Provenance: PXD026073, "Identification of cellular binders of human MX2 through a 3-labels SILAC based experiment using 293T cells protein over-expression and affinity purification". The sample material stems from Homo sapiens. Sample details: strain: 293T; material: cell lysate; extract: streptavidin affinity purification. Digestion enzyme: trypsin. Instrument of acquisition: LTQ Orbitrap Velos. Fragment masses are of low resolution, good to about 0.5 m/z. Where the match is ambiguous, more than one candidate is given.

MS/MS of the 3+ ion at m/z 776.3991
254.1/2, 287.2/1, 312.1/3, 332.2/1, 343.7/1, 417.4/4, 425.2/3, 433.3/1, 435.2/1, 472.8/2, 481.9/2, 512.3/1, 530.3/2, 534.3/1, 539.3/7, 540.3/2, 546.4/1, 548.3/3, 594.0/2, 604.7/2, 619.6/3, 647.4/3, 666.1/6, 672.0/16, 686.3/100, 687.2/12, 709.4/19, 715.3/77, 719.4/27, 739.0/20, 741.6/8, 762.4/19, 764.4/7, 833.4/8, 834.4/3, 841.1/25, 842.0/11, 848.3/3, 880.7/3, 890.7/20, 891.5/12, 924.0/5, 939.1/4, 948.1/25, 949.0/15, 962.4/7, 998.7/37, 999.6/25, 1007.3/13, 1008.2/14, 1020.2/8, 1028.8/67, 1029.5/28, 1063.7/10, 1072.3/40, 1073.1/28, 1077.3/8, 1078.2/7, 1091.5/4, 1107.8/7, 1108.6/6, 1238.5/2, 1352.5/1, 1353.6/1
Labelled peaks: y2 (312.1), y3 (425.2), y4 (539.3), y5 (686.3), y6 (833.4), y6²⁺ (417.4), y7 (962.4), y7²⁺ (481.9), y8 (1091.5), y9 (1238.5), y13²⁺ (841.1), y14²⁺ (890.7), y15²⁺ (948.1), y16²⁺ (998.7), y16³⁺ (666.1), y17²⁺ (1072.3), y17³⁺ (715.3), y18²⁺ (1107.8), b3 (332.2), b4 (433.3), b5 (548.3), b6 (647.4), b18²⁺ (1077.3), y15-H2O²⁺ (939.1), b13-H2O²⁺ or y18³⁺ (739.0), y4+i (540.3), y5+i (687.2), y6+i (834.4)
Match: LAFTDVSIKNFEEFFNLHR
Assignment confidence: confident
Modifications: none
Chemical formula: C109H159N27O30
Theoretical neutral mass: 2326.1746 Da
Bond coverage: 15 of 18
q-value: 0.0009
Protein: Interferon-induced GTP-binding protein Mx1 (MX1, P20591)
Residues: 482-500
Stretches of unproven order: S7-N10